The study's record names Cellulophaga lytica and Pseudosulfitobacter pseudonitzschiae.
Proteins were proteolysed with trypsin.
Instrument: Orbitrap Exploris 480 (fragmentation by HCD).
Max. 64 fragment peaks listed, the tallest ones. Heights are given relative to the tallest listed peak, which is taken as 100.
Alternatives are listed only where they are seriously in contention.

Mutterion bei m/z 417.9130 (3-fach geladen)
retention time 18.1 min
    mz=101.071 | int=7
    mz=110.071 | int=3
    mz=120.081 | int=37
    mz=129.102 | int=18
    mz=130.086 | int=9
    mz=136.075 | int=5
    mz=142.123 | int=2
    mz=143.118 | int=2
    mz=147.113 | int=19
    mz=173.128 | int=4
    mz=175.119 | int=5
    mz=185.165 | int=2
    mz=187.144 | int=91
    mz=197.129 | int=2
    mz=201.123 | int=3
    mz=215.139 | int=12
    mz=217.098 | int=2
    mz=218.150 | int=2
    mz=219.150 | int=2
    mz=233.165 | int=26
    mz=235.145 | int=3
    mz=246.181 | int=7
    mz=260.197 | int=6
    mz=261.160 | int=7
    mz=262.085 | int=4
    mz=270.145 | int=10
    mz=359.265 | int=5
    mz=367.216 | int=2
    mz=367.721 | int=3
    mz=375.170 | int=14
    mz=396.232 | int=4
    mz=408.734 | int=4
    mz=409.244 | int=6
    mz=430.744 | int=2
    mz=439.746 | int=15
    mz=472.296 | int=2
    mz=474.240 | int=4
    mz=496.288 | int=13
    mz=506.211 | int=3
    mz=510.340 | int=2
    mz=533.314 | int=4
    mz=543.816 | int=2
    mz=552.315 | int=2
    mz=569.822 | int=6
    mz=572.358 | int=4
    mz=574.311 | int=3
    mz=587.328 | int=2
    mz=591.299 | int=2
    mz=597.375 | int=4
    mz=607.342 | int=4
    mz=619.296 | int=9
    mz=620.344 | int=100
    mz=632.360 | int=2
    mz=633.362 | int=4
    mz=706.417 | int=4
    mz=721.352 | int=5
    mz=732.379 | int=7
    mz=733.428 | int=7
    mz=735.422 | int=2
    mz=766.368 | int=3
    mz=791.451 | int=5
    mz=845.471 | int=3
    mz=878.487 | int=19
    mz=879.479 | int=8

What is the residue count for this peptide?
11 residues long.

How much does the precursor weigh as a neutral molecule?
1250.717 Da, which is the difference m/z − 1.00728 multiplied by 3.

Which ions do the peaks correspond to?
immonium H 110.07
immonium F 120.08
y1-H2O 129.10
y1-NH3 130.09
y1 147.11
int(IS-CO) 173.13
y3^2 187.14
int(IS) 201.12
a2 233.17
y2 260.20
b2 261.16
y6^2 367.72
y7^2 396.23
y8-H2O^2 430.74
y8^2 439.75
y9^2 496.29
y4 510.34
y10^2 569.82
y5 597.38
y7 791.45
y8 878.49

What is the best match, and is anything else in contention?
IFISGHSHILK [99%]

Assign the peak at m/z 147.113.
m/z 147.113 represents y1, namely the last residue (K), charge 1+.